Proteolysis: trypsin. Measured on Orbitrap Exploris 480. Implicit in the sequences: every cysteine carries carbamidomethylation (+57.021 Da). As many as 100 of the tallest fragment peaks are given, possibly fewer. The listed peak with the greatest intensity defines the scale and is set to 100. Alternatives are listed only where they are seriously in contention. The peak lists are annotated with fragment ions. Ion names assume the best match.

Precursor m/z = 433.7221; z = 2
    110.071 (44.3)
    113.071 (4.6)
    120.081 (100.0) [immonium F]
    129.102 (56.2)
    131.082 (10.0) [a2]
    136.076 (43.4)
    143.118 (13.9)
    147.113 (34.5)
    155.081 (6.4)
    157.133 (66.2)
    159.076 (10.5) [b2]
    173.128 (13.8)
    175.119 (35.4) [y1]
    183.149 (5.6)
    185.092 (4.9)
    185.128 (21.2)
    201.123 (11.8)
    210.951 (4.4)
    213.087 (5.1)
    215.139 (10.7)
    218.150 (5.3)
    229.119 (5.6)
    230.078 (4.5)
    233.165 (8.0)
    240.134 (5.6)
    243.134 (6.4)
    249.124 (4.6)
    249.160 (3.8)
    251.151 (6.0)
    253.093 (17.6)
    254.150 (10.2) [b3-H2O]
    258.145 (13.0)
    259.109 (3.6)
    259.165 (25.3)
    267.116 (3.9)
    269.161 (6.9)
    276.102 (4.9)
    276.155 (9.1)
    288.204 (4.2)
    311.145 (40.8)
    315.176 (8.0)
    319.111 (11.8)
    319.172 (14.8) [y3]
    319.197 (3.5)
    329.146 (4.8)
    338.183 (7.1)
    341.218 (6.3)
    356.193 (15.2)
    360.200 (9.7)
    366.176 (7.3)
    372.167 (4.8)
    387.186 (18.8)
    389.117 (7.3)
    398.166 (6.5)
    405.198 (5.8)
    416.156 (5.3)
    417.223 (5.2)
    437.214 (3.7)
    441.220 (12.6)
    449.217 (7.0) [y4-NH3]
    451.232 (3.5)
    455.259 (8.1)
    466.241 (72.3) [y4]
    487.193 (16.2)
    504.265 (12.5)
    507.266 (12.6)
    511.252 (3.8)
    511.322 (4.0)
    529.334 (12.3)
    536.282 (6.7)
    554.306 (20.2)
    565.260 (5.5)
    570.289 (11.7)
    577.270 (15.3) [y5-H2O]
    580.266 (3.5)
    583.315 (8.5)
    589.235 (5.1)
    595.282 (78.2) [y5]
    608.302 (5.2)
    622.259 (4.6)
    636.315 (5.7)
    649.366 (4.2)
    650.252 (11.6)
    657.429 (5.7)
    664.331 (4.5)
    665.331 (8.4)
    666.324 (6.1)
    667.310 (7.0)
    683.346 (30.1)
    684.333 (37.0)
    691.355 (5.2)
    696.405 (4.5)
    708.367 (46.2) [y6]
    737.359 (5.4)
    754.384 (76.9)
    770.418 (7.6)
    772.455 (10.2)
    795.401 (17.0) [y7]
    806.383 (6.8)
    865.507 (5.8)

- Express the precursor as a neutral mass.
  Neutral mass: 865.430 Da; formula: (m/z − 1.00728) × 2.

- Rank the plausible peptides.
  ASLEFGSR - 99%
Likely co-fragmented peptide: AYHDYFVEEK [z=3] - y1 147.113, y2 276.155, b3 372.167, y3 405.198, b4 487.193, y4 504.265, b5 650.252